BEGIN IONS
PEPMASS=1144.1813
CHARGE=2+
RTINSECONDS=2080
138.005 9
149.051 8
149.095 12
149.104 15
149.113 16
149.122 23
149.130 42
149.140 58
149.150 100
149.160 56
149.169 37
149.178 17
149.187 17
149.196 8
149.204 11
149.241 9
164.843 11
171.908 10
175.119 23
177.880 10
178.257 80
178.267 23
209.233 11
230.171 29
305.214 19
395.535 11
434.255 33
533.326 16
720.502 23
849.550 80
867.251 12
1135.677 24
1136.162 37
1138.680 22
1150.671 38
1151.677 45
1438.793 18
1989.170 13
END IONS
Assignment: [TMTpro]-EVGK[TMTpro]DVSDEK[TMTpro]LR (prob. 99%)
Modified residues: a TMTpro tag on the N-terminus, a TMTpro tag on K4 and a TMTpro tag on K10
Mass error: +5.0 ppm
Intensity explained: 31%
Protein: Citrate synthase, mitochondrial (Cs, Q9CZU6)
Location: 318-329
Species: Mus musculus
Measured neutral mass: 2286.348 Da
Matched peaks: 175.119 [y1], 305.214 [intact tag], 434.255 [b1], 533.326 [b2], 720.502 [y3], 849.550 [y4], 1135.677 [parent-NH3++], 1150.671 [y7], 1151.677 [y7 iso1], 1438.793 [b8]

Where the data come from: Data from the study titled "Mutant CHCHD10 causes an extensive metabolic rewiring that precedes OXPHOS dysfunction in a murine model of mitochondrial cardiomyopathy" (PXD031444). Sample organism: Mus musculus. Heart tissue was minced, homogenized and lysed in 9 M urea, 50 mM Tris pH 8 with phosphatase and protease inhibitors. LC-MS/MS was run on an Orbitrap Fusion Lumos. Recorded for this sample: material: heart. The peptides result from digestion with trypsin. Instrument and fragmentation method: Orbitrap Fusion Lumos, HCD.